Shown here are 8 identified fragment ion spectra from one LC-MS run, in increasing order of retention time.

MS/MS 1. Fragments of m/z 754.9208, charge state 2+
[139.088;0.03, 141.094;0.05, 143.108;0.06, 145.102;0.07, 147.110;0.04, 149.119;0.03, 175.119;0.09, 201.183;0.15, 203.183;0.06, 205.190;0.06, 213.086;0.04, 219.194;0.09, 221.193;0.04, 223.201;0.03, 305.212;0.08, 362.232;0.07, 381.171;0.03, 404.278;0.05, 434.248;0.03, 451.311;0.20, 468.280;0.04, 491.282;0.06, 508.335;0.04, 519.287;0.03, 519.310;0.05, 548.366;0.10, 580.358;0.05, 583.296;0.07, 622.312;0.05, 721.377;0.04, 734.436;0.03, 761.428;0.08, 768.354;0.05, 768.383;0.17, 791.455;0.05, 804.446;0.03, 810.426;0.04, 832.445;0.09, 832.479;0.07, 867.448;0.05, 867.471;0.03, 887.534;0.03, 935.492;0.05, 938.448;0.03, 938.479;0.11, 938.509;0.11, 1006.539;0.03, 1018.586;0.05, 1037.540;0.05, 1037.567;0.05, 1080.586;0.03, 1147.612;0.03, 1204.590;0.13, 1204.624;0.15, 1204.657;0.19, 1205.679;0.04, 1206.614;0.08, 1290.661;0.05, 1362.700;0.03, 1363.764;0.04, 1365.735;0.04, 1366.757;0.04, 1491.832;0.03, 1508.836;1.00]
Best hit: (itraq8)-GEMVTILAQSR (prob. 90%)
Theoretical neutral mass: 1507.8335 Da
Precursor neutral mass: 1507.827 Da
Residues whose order the peaks leave open: T5-S10
Annotation:
[139.088;0.03 (unknown), 141.094;0.05 (unknown), 143.108;0.06 (unknown), 145.102;0.07 (unknown), 147.110;0.04 (unknown), 149.119;0.03 (unknown), 175.119;0.09 (y1), 201.183;0.15 (unknown), 203.183;0.06 (unknown), 205.190;0.06 (unknown), 213.086;0.04 (unknown), 219.194;0.09 (unknown), 221.193;0.04 (unknown), 223.201;0.03 (unknown), 305.212;0.08 (whole tag), 362.232;0.07 (b1), 381.171;0.03 (unknown), 404.278;0.05 (unknown), 434.248;0.03 (unknown), 451.311;0.20 (unknown), 468.280;0.04 (unknown), 491.282;0.06 (b2), 508.335;0.04 (unknown), 519.287;0.03 (unknown), 519.310;0.05 (unknown), 548.366;0.10 (unknown), 580.358;0.05 (unknown), 583.296;0.07 (unknown), 622.312;0.05 (b3), 721.377;0.04 (b4), 734.436;0.03 (unknown), 761.428;0.08 (unknown), 768.354;0.05 (unknown), 768.383;0.17 (unknown), 791.455;0.05 (unknown), 804.446;0.03 (unknown), 810.426;0.04 (unknown), 832.445;0.09 (unknown), 832.479;0.07 (unknown), 867.448;0.05 (unknown), 867.471;0.03 (unknown), 887.534;0.03 (y8), 935.492;0.05 (unknown), 938.448;0.03 (unknown), 938.479;0.11 (unknown), 938.509;0.11 (unknown), 1006.539;0.03 (unknown), 1018.586;0.05 (y9), 1037.540;0.05 (unknown), 1037.567;0.05 (unknown), 1080.586;0.03 (unknown), 1147.612;0.03 (y10), 1204.590;0.13 (unknown), 1204.624;0.15 (unknown), 1204.657;0.19 (unknown), 1205.679;0.04 (unknown), 1206.614;0.08 (unknown), 1290.661;0.05 (unknown), 1362.700;0.03 (unknown), 1363.764;0.04 (unknown), 1365.735;0.04 (unknown), 1366.757;0.04 (unknown), 1491.832;0.03 (unknown), 1508.836;1.00 (prec)]

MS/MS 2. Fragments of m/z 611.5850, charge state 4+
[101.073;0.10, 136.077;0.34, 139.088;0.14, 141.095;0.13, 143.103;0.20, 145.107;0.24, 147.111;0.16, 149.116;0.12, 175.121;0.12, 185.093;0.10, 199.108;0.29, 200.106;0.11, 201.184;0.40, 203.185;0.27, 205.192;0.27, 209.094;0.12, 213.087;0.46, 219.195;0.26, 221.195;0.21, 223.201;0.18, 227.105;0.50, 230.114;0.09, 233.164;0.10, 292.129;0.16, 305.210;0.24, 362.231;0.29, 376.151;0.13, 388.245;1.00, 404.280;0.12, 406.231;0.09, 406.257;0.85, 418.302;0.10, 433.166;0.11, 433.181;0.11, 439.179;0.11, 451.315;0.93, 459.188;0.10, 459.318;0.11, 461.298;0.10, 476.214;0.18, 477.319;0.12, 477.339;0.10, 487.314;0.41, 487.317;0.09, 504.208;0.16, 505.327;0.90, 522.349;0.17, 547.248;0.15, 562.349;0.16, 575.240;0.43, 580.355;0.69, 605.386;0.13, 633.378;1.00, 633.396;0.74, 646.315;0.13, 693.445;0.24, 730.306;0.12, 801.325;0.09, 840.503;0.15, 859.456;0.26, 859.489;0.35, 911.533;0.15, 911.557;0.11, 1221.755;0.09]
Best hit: (itraq8)-TVQPEPDYGAAVAFLEK(itraq8) (prob. 99%)
Theoretical neutral mass: 2442.3256 Da
Precursor neutral mass: 2442.311 Da
Residues whose order the peaks leave open: P4-E5, P6-V12
Annotation:
[101.073;0.10 (unknown), 136.077;0.34 (immonium Y), 139.088;0.14 (unknown), 141.095;0.13 (unknown), 143.103;0.20 (unknown), 145.107;0.24 (unknown), 147.111;0.16 (unknown), 149.116;0.12 (unknown), 175.121;0.12 (unknown), 185.093;0.10 (unknown), 199.108;0.29 (unknown), 200.106;0.11 (unknown), 201.184;0.40 (unknown), 203.185;0.27 (unknown), 205.192;0.27 (unknown), 209.094;0.12 (unknown), 213.087;0.46 (unknown), 219.195;0.26 (unknown), 221.195;0.21 (unknown), 223.201;0.18 (unknown), 227.105;0.50 (unknown), 230.114;0.09 (unknown), 233.164;0.10 (unknown), 292.129;0.16 (internal YGA), 305.210;0.24 (whole tag), 362.231;0.29 (unknown), 376.151;0.13 (internal PDY), 388.245;1.00 (unknown), 404.280;0.12 (unknown), 406.231;0.09 (unknown), 406.257;0.85 (b1), 418.302;0.10 (unknown), 433.166;0.11 (unknown), 433.181;0.11 (unknown), 439.179;0.11 (internal PEPD), 451.315;0.93 (y1), 459.188;0.10 (unknown), 459.318;0.11 (unknown), 461.298;0.10 (unknown), 476.214;0.18 (unknown), 477.319;0.12 (unknown), 477.339;0.10 (a2), 487.314;0.41 (unknown), 487.317;0.09 (b2-H2O), 504.208;0.16 (internal PDYGA), 505.327;0.90 (b2), 522.349;0.17 (unknown), 547.248;0.15 (unknown), 562.349;0.16 (y2-H2O), 575.240;0.43 (internal PDYGAA), 580.355;0.69 (y2), 605.386;0.13 (a3), 633.378;1.00 (unknown), 633.396;0.74 (b3), 646.315;0.13 (unknown), 693.445;0.24 (y3), 730.306;0.12 (unknown), 801.325;0.09 (unknown), 840.503;0.15 (y4), 859.456;0.26 (unknown), 859.489;0.35 (b5), 911.533;0.15 (unknown), 911.557;0.11 (y5), 1221.755;0.09 (unknown)]

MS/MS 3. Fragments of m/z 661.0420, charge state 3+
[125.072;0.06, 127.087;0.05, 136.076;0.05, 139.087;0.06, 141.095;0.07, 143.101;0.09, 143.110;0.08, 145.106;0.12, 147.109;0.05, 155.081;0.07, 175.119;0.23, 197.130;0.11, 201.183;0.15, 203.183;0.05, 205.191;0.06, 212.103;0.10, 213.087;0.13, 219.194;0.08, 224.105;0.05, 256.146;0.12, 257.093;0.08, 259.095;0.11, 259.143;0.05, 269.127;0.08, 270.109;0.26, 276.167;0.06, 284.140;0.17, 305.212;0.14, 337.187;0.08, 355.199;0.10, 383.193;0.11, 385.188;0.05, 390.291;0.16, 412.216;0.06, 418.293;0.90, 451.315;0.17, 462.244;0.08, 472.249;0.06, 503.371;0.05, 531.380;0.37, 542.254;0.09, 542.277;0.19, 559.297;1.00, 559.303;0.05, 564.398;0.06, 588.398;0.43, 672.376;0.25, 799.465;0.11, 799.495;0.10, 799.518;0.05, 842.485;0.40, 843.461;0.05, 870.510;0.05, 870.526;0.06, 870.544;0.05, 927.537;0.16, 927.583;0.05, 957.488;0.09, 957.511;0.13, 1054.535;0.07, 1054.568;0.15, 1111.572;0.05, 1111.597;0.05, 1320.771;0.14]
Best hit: (itraq8)-LLGPNAGPDGLIPWTR (prob. 99%)
Theoretical neutral mass: 1980.1099 Da
Precursor neutral mass: 1980.104 Da
Residues whose order the peaks leave open: P4-N5, G10-L11
Annotation:
[125.072;0.06 (unknown), 127.087;0.05 (internal GP-CO), 136.076;0.05 (unknown), 139.087;0.06 (unknown), 141.095;0.07 (unknown), 143.101;0.09 (unknown), 143.110;0.08 (unknown), 145.106;0.12 (unknown), 147.109;0.05 (unknown), 155.081;0.07 (internal GP), 175.119;0.23 (y1), 197.130;0.11 (unknown), 201.183;0.15 (unknown), 203.183;0.05 (unknown), 205.191;0.06 (unknown), 212.103;0.10 (internal PN), 213.087;0.13 (internal PD), 219.194;0.08 (unknown), 224.105;0.05 (unknown), 256.146;0.12 (internal PW-CO), 257.093;0.08 (unknown), 259.095;0.11 (unknown), 259.143;0.05 (y2-NH3), 269.127;0.08 (unknown), 270.109;0.26 (internal GPD), 276.167;0.06 (y2), 284.140;0.17 (internal PW), 305.212;0.14 (whole tag), 337.187;0.08 (unknown), 355.199;0.10 (unknown), 383.193;0.11 (internal PDGL), 385.188;0.05 (internal PWT), 390.291;0.16 (unknown), 412.216;0.06 (unknown), 418.293;0.90 (b1), 451.315;0.17 (unknown), 462.244;0.08 (y3), 472.249;0.06 (unknown), 503.371;0.05 (unknown), 531.380;0.37 (b2), 542.254;0.09 (unknown), 542.277;0.19 (y4-NH3), 559.297;1.00 (y4), 559.303;0.05 (unknown), 564.398;0.06 (unknown), 588.398;0.43 (b3), 672.376;0.25 (y5), 799.465;0.11 (unknown), 799.495;0.10 (b5), 799.518;0.05 (unknown), 842.485;0.40 (y7), 843.461;0.05 (unknown), 870.510;0.05 (unknown), 870.526;0.06 (unknown), 870.544;0.05 (b6), 927.537;0.16 (unknown), 927.583;0.05 (unknown), 957.488;0.09 (unknown), 957.511;0.13 (y8), 1054.535;0.07 (unknown), 1054.568;0.15 (y9), 1111.572;0.05 (unknown), 1111.597;0.05 (y10), 1320.771;0.14 (unknown)]

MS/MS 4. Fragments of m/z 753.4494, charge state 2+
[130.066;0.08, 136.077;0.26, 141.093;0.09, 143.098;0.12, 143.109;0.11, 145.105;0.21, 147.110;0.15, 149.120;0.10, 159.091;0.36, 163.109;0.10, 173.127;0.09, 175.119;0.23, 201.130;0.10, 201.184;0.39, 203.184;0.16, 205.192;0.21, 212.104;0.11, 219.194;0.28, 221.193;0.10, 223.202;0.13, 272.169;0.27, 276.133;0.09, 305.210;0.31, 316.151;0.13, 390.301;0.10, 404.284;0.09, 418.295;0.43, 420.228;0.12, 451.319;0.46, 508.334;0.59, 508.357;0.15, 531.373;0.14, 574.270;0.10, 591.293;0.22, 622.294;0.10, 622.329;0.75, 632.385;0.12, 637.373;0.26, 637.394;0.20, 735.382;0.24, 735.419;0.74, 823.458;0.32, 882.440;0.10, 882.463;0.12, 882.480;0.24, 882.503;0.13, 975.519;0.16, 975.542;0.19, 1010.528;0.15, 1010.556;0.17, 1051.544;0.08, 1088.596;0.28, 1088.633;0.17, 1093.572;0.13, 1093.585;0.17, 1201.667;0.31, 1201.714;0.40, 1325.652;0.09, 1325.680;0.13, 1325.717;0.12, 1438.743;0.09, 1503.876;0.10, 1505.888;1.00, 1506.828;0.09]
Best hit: (itraq8)-LIASLIPMTSR (prob. 90%)
Theoretical neutral mass: 1504.8954 Da
Precursor neutral mass: 1504.884 Da
Residues whose order the peaks leave open: A3-I6, P7-S10
Annotation:
[130.066;0.08 (unknown), 136.077;0.26 (unknown), 141.093;0.09 (unknown), 143.098;0.12 (unknown), 143.109;0.11 (unknown), 145.105;0.21 (unknown), 147.110;0.15 (unknown), 149.120;0.10 (unknown), 159.091;0.36 (unknown), 163.109;0.10 (unknown), 173.127;0.09 (unknown), 175.119;0.23 (y1), 201.130;0.10 (unknown), 201.184;0.39 (unknown), 203.184;0.16 (unknown), 205.192;0.21 (unknown), 212.104;0.11 (unknown), 219.194;0.28 (unknown), 221.193;0.10 (unknown), 223.202;0.13 (unknown), 272.169;0.27 (unknown), 276.133;0.09 (unknown), 305.210;0.31 (whole tag), 316.151;0.13 (unknown), 390.301;0.10 (a1), 404.284;0.09 (unknown), 418.295;0.43 (b1), 420.228;0.12 (unknown), 451.319;0.46 (unknown), 508.334;0.59 (unknown), 508.357;0.15 (unknown), 531.373;0.14 (b2), 574.270;0.10 (y5-NH3), 591.293;0.22 (y5), 622.294;0.10 (unknown), 622.329;0.75 (unknown), 632.385;0.12 (unknown), 637.373;0.26 (unknown), 637.394;0.20 (unknown), 735.382;0.24 (unknown), 735.419;0.74 (unknown), 823.458;0.32 (unknown), 882.440;0.10 (unknown), 882.463;0.12 (unknown), 882.480;0.24 (unknown), 882.503;0.13 (unknown), 975.519;0.16 (y9), 975.542;0.19 (unknown), 1010.528;0.15 (unknown), 1010.556;0.17 (unknown), 1051.544;0.08 (unknown), 1088.596;0.28 (y10), 1088.633;0.17 (unknown), 1093.572;0.13 (unknown), 1093.585;0.17 (unknown), 1201.667;0.31 (unknown), 1201.714;0.40 (unknown), 1325.652;0.09 (unknown), 1325.680;0.13 (unknown), 1325.717;0.12 (unknown), 1438.743;0.09 (unknown), 1503.876;0.10 (unknown), 1505.888;1.00 (prec), 1506.828;0.09 (unknown)]
Probable second peptide in the scan: (itraq8)-TTDIFQTVDLWEGK(itraq8) [z=3] - y2 at 508.33 | b3 at 622.33 | y3 at 637.37 | y4 at 823.46 | b5 at 882.48 | b9 at 1325.68

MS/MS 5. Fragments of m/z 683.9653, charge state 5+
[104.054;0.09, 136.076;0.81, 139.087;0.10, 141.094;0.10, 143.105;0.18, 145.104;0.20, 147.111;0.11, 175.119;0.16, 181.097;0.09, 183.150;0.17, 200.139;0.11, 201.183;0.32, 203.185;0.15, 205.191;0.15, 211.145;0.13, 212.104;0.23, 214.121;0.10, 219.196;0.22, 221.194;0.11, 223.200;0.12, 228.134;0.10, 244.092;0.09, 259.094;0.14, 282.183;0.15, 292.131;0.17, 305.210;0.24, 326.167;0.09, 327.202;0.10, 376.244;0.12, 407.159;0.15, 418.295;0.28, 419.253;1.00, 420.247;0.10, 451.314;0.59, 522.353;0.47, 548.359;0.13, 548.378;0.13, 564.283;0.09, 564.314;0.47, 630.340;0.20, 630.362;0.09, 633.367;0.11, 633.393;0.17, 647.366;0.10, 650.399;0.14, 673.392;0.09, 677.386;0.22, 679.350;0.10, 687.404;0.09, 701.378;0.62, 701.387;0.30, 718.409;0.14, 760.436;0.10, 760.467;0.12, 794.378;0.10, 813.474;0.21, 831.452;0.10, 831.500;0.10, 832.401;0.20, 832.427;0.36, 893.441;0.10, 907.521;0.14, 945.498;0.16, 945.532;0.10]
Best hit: (itraq8)-NPNAMLVNLEDPLASTYQDVLYQAK(itraq8) (prob. 90%)
Theoretical neutral mass: 3414.7955 Da
Precursor neutral mass: 3414.790 Da
Residues whose order the peaks leave open: P2-A4, V7-L21, Y22-Q23
Annotation:
[104.054;0.09 (immonium M), 136.076;0.81 (immonium Y), 139.087;0.10 (unknown), 141.094;0.10 (unknown), 143.105;0.18 (unknown), 145.104;0.20 (unknown), 147.111;0.11 (unknown), 175.119;0.16 (unknown), 181.097;0.09 (unknown), 183.150;0.17 (unknown), 200.139;0.11 (unknown), 201.183;0.32 (unknown), 203.185;0.15 (unknown), 205.191;0.15 (unknown), 211.145;0.13 (unknown), 212.104;0.23 (unknown), 214.121;0.10 (unknown), 219.196;0.22 (unknown), 221.194;0.11 (unknown), 223.200;0.12 (unknown), 228.134;0.10 (unknown), 244.092;0.09 (unknown), 259.094;0.14 (unknown), 282.183;0.15 (unknown), 292.131;0.17 (unknown), 305.210;0.24 (whole tag), 326.167;0.09 (internal DPL), 327.202;0.10 (internal LVN), 376.244;0.12 (unknown), 407.159;0.15 (unknown), 418.295;0.28 (unknown), 419.253;1.00 (b1), 420.247;0.10 (unknown), 451.314;0.59 (y1), 522.353;0.47 (y2), 548.359;0.13 (unknown), 548.378;0.13 (unknown), 564.283;0.09 (unknown), 564.314;0.47 (unknown), 630.340;0.20 (unknown), 630.362;0.09 (unknown), 633.367;0.11 (unknown), 633.393;0.17 (y3-NH3), 647.366;0.10 (unknown), 650.399;0.14 (unknown), 673.392;0.09 (a4), 677.386;0.22 (unknown), 679.350;0.10 (unknown), 687.404;0.09 (unknown), 701.378;0.62 (unknown), 701.387;0.30 (b4), 718.409;0.14 (unknown), 760.436;0.10 (unknown), 760.467;0.12 (unknown), 794.378;0.10 (unknown), 813.474;0.21 (y4), 831.452;0.10 (unknown), 831.500;0.10 (unknown), 832.401;0.20 (unknown), 832.427;0.36 (b5), 893.441;0.10 (unknown), 907.521;0.14 (unknown), 945.498;0.16 (b6), 945.532;0.10 (unknown)]

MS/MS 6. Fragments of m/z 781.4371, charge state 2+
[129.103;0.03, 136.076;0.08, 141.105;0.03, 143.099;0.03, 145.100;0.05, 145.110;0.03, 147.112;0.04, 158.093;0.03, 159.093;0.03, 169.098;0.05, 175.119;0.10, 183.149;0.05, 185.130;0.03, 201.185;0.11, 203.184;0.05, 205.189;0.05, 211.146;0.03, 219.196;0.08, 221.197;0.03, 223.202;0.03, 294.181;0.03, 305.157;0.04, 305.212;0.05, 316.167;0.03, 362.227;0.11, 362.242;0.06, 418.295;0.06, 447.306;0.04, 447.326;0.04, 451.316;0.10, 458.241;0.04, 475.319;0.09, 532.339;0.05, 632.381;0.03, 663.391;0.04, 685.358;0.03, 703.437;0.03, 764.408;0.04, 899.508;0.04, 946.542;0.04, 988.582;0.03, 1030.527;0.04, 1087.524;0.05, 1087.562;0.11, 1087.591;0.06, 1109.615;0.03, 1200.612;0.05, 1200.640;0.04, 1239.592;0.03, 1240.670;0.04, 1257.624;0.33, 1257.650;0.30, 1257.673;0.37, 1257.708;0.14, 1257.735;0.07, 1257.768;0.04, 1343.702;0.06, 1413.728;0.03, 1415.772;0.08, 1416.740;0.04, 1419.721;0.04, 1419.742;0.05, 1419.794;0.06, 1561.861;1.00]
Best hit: (itraq8)-GLGMTLSYLFR (prob. 99%)
Theoretical neutral mass: 1560.8641 Da
Precursor neutral mass: 1560.860 Da
Residues whose order the peaks leave open: T5-L6, S7-L9
Annotation:
[129.103;0.03 (unknown), 136.076;0.08 (immonium Y), 141.105;0.03 (unknown), 143.099;0.03 (unknown), 145.100;0.05 (unknown), 145.110;0.03 (unknown), 147.112;0.04 (unknown), 158.093;0.03 (y1-NH3), 159.093;0.03 (unknown), 169.098;0.05 (unknown), 175.119;0.10 (y1), 183.149;0.05 (unknown), 185.130;0.03 (unknown), 201.185;0.11 (unknown), 203.184;0.05 (unknown), 205.189;0.05 (unknown), 211.146;0.03 (unknown), 219.196;0.08 (unknown), 221.197;0.03 (unknown), 223.202;0.03 (unknown), 294.181;0.03 (unknown), 305.157;0.04 (y2-NH3), 305.212;0.05 (whole tag), 316.167;0.03 (unknown), 362.227;0.11 (b1), 362.242;0.06 (unknown), 418.295;0.06 (unknown), 447.306;0.04 (unknown), 447.326;0.04 (a2), 451.316;0.10 (unknown), 458.241;0.04 (unknown), 475.319;0.09 (b2), 532.339;0.05 (b3), 632.381;0.03 (unknown), 663.391;0.04 (b4), 685.358;0.03 (y5), 703.437;0.03 (unknown), 764.408;0.04 (unknown), 899.508;0.04 (y7), 946.542;0.04 (b7-H2O), 988.582;0.03 (unknown), 1030.527;0.04 (y8), 1087.524;0.05 (unknown), 1087.562;0.11 (y9), 1087.591;0.06 (unknown), 1109.615;0.03 (b8-H2O), 1200.612;0.05 (unknown), 1200.640;0.04 (y10), 1239.592;0.03 (unknown), 1240.670;0.04 (b9), 1257.624;0.33 (unknown), 1257.650;0.30 (unknown), 1257.673;0.37 (unknown), 1257.708;0.14 (unknown), 1257.735;0.07 (unknown), 1257.768;0.04 (unknown), 1343.702;0.06 (unknown), 1413.728;0.03 (unknown), 1415.772;0.08 (unknown), 1416.740;0.04 (unknown), 1419.721;0.04 (unknown), 1419.742;0.05 (unknown), 1419.794;0.06 (unknown), 1561.861;1.00 (prec)]

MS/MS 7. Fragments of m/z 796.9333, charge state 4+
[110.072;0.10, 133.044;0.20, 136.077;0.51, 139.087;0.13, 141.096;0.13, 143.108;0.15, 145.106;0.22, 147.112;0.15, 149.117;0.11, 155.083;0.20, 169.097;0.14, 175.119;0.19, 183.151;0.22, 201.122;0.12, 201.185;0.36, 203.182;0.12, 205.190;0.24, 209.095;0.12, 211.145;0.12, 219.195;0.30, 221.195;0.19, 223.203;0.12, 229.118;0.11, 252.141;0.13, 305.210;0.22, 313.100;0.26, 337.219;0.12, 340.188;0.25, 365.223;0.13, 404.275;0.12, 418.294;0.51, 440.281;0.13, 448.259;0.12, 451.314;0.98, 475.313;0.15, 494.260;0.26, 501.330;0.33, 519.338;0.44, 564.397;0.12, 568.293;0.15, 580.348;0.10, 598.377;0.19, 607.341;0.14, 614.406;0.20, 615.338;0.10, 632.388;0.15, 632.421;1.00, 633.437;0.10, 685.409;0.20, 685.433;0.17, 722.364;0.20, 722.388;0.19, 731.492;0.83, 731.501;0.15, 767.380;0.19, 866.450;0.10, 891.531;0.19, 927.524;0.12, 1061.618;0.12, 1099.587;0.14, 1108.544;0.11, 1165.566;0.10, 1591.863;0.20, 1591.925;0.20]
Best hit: (itraq8)-LTLVC(cam)STAPGPLELDLTGDLESFK(itraq8) (prob. 90%)
Theoretical neutral mass: 3183.7198 Da
Precursor neutral mass: 3183.704 Da
Residues whose order the peaks leave open: S6-T17, G18-D19, L20-E21
Annotation:
[110.072;0.10 (unknown), 133.044;0.20 (unknown), 136.077;0.51 (unknown), 139.087;0.13 (unknown), 141.096;0.13 (unknown), 143.108;0.15 (unknown), 145.106;0.22 (unknown), 147.112;0.15 (unknown), 149.117;0.11 (unknown), 155.083;0.20 (unknown), 169.097;0.14 (unknown), 175.119;0.19 (unknown), 183.151;0.22 (unknown), 201.122;0.12 (unknown), 201.185;0.36 (unknown), 203.182;0.12 (unknown), 205.190;0.24 (unknown), 209.095;0.12 (unknown), 211.145;0.12 (unknown), 219.195;0.30 (unknown), 221.195;0.19 (unknown), 223.203;0.12 (unknown), 229.118;0.11 (unknown), 252.141;0.13 (unknown), 305.210;0.22 (whole tag), 313.100;0.26 (unknown), 337.219;0.12 (unknown), 340.188;0.25 (unknown), 365.223;0.13 (unknown), 404.275;0.12 (unknown), 418.294;0.51 (b1), 440.281;0.13 (unknown), 448.259;0.12 (unknown), 451.314;0.98 (y1), 475.313;0.15 (unknown), 494.260;0.26 (unknown), 501.330;0.33 (b2-H2O), 519.338;0.44 (b2), 564.397;0.12 (unknown), 568.293;0.15 (internal PLELD), 580.348;0.10 (unknown), 598.377;0.19 (y2), 607.341;0.14 (internal PGPLEL), 614.406;0.20 (b3-H2O), 615.338;0.10 (unknown), 632.388;0.15 (unknown), 632.421;1.00 (b3), 633.437;0.10 (unknown), 685.409;0.20 (y3), 685.433;0.17 (unknown), 722.364;0.20 (unknown), 722.388;0.19 (unknown), 731.492;0.83 (unknown), 731.501;0.15 (b4), 767.380;0.19 (unknown), 866.450;0.10 (unknown), 891.531;0.19 (b5), 927.524;0.12 (y5), 1061.618;0.12 (unknown), 1099.587;0.14 (y7), 1108.544;0.11 (unknown), 1165.566;0.10 (unknown), 1591.863;0.20 (unknown), 1591.925;0.20 (unknown)]

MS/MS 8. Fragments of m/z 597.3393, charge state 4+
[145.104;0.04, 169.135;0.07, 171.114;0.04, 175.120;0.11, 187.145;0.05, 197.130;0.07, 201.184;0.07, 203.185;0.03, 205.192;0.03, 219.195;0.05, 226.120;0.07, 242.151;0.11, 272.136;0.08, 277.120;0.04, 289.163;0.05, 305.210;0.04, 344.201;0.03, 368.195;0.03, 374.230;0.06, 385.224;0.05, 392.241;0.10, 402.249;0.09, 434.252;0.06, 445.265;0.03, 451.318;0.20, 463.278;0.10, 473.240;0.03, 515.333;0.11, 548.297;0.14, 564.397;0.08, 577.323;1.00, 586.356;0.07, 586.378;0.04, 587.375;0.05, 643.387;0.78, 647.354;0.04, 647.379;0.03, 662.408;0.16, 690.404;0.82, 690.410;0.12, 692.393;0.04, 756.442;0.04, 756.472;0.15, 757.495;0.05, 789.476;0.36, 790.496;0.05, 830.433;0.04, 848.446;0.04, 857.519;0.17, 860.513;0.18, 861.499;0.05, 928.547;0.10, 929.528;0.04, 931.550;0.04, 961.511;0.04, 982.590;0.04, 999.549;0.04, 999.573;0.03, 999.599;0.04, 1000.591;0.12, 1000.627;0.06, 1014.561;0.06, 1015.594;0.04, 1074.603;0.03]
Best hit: (itraq8)-ENVNSLLPVFEEFLK(itraq8) (prob. 90%)
Theoretical neutral mass: 2385.3405 Da
Precursor neutral mass: 2385.328 Da
Residues whose order the peaks leave open: N4-S5, P8-F13
Annotation:
[145.104;0.04 (unknown), 169.135;0.07 (unknown), 171.114;0.04 (unknown), 175.120;0.11 (unknown), 187.145;0.05 (unknown), 197.130;0.07 (unknown), 201.184;0.07 (unknown), 203.185;0.03 (unknown), 205.192;0.03 (unknown), 219.195;0.05 (unknown), 226.120;0.07 (unknown), 242.151;0.11 (unknown), 272.136;0.08 (unknown), 277.120;0.04 (unknown), 289.163;0.05 (unknown), 305.210;0.04 (whole tag), 344.201;0.03 (unknown), 368.195;0.03 (unknown), 374.230;0.06 (unknown), 385.224;0.05 (unknown), 392.241;0.10 (unknown), 402.249;0.09 (unknown), 434.252;0.06 (b1), 445.265;0.03 (unknown), 451.318;0.20 (y1), 463.278;0.10 (unknown), 473.240;0.03 (unknown), 515.333;0.11 (unknown), 548.297;0.14 (b2), 564.397;0.08 (y2), 577.323;1.00 (unknown), 586.356;0.07 (unknown), 586.378;0.04 (unknown), 587.375;0.05 (unknown), 643.387;0.78 (unknown), 647.354;0.04 (unknown), 647.379;0.03 (b3), 662.408;0.16 (unknown), 690.404;0.82 (unknown), 690.410;0.12 (unknown), 692.393;0.04 (unknown), 756.442;0.04 (unknown), 756.472;0.15 (unknown), 757.495;0.05 (unknown), 789.476;0.36 (unknown), 790.496;0.05 (unknown), 830.433;0.04 (b5-H2O), 848.446;0.04 (b5), 857.519;0.17 (unknown), 860.513;0.18 (unknown), 861.499;0.05 (y12-H2O²⁺), 928.547;0.10 (unknown), 929.528;0.04 (unknown), 931.550;0.04 (unknown), 961.511;0.04 (b6), 982.590;0.04 (unknown), 999.549;0.04 (unknown), 999.573;0.03 (unknown), 999.599;0.04 (unknown), 1000.591;0.12 (unknown), 1000.627;0.06 (unknown), 1014.561;0.06 (unknown), 1015.594;0.04 (unknown), 1074.603;0.03 (b7)]

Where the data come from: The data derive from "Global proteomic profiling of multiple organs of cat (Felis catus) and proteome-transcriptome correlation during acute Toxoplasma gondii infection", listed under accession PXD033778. The sample originates from Felis catus. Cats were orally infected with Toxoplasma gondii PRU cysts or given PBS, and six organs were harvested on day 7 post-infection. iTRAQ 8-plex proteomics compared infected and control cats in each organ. Experimental condition: time: 7 days post-infection. The protease here was trypsin. Mass spectrometer used: TripleTOF 5600.